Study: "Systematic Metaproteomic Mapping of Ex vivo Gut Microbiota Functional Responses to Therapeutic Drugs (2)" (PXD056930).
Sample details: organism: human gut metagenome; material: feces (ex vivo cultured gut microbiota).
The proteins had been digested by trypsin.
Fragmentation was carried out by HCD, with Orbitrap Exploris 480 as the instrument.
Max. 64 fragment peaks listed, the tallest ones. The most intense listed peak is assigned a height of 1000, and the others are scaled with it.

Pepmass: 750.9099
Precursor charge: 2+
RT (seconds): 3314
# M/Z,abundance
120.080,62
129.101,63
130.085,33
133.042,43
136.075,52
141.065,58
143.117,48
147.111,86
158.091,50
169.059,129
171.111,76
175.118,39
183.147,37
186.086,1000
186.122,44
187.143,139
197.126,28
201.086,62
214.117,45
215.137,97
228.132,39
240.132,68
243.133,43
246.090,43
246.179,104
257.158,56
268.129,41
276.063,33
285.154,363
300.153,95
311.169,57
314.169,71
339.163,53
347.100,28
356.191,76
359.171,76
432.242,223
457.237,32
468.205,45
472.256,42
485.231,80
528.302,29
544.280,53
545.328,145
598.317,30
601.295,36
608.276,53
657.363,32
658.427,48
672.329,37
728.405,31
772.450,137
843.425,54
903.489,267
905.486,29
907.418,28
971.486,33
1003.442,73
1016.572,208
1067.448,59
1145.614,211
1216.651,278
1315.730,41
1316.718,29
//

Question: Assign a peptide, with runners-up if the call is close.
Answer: {"ANVAEIMNIIGEVK": "confident"}

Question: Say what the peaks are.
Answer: 186.086 b2 | 285.154 b3 | 1216.651 y11 | 903.489 y8 | 432.242 y4 | 1145.614 y10 | 1016.572 y9 | 545.328 y5 | 772.450 y7 | 169.059 b2-17 | 246.179 y2 | 215.137 internal EI-28 | 300.153 internal VAE | 147.111 y1 | 485.231 b5 | 359.171 internal IMN | 356.191 b4 | 171.111 internal VA | 314.169 internal AEI | 129.101 y1-18 | 201.086 internal AE | 257.158 a3 | 339.163 b4-17 | 158.091 a2 | 143.117 internal VA-28 | 468.205 b5-17 | 214.117 internal NV | 186.122 internal NV-28 | 246.090 internal MN | 243.133 internal EI | 472.256 internal IMNI | 268.129 b3-17 | 1315.730 y12 | 228.132 internal NI | 130.085 y1-17 | 457.237 a5 | 598.317 b6 | 528.302 y5-17

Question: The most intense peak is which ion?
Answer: The signal at m/z 186.086 is annotated b2: the first 2 residues (AN), charge 1+.

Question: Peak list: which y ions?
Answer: y1, y2, y4, y5, y7, y8, y9, y10, y11 and y12.

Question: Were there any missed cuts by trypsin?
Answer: No missed sites.